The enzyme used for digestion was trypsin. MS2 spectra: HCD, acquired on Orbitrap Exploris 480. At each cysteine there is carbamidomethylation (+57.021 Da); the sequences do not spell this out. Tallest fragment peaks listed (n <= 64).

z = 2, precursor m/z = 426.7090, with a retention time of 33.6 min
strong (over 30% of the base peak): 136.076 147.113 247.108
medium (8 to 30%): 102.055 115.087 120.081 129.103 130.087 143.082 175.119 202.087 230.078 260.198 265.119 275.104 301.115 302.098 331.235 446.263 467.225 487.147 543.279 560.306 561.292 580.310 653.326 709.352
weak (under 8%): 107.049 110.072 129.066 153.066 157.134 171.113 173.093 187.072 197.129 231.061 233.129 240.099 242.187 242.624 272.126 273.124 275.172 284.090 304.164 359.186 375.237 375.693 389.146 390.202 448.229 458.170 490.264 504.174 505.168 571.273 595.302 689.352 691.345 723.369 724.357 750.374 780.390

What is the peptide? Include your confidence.
EYNDALK
ID confidence: 99%
Lower-ranked matches: -

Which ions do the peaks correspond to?
136.076 = imm Y; 147.113 = y1; 129.103 = y1-H2O; 560.306 = y5; 130.087 = y1-NH3; 265.119 = a2; 260.198 = y2; 102.055 = a1; 331.235 = y3; 301.115 = internal NDA; 446.263 = y4; 543.279 = y5-NH3; 230.078 = internal ND; 275.104 = b2-H2O; 389.146 = b3-H2O; 504.174 = b4-H2O; 723.369 = y6; 242.187 = y2-H2O; 187.072 = internal DA